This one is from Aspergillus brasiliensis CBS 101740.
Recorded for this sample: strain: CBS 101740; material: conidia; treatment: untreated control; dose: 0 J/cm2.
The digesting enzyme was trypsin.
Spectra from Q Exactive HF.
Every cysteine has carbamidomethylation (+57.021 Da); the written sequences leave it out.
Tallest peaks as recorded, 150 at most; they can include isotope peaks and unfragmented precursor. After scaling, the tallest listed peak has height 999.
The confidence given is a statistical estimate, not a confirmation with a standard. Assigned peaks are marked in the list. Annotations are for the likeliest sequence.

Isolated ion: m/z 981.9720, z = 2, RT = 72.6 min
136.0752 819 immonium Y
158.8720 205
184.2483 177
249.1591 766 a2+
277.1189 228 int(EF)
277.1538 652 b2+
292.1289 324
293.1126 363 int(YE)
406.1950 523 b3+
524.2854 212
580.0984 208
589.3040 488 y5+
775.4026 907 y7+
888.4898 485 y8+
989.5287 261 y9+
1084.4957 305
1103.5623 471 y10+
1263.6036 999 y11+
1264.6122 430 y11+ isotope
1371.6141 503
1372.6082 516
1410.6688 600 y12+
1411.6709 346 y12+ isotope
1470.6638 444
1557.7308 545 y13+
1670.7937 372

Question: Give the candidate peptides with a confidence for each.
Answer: LYEFFCNTLSVSQQAR, probability 0.99

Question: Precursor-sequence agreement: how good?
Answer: Expected m/z 981.9726; deviation -0.6 ppm.

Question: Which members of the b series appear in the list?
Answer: b2 and b3.